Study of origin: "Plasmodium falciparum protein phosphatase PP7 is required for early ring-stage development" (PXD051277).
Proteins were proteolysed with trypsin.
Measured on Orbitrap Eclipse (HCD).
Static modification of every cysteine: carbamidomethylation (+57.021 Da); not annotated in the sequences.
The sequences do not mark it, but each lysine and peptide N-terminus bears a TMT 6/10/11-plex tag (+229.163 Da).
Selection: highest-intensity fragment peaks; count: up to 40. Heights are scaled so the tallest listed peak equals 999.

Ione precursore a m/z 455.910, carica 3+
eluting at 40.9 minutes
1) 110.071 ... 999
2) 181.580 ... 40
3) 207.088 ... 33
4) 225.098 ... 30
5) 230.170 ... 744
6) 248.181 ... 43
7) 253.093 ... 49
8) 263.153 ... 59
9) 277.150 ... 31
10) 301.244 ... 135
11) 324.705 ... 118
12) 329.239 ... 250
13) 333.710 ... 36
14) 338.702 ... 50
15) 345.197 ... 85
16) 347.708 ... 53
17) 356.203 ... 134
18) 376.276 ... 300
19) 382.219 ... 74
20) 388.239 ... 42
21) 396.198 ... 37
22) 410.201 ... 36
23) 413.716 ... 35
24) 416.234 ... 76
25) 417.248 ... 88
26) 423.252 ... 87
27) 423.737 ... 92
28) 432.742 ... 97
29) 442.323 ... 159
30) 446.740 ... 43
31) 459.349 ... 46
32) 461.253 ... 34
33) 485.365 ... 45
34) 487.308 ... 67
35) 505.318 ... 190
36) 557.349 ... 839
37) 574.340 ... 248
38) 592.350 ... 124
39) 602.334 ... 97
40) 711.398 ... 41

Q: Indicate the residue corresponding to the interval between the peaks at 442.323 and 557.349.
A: Taking the difference yields 115.026, in agreement with aspartate (D), residue mass 115.027.

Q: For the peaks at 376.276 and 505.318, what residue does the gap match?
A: Subtraction gives 129.042, which matches the residue mass of glutamate (E) (129.043).

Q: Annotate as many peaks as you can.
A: 376.276: y1; 505.318: y2; 329.239: b1; 442.323: b2; 557.349: b3; 347.708: b4^2; 487.308: y2-H2O; 574.340: y3-H3PO4; 711.398: y4-H3PO4; 356.203: y4-H3PO4^2; 413.716: y5-H3PO4^2; 338.702: b4-H2O^2; 382.219: b5-H3PO4^2; 446.740: b6-H3PO4^2; 301.244: a1; 423.252: p-H3PO4^3; 225.098: DH-CO internal; 253.093: DH internal; 110.071: imm(H); 230.170: intact tag

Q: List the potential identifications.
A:
1. VLDHS[Phospho]EK	firm, 99%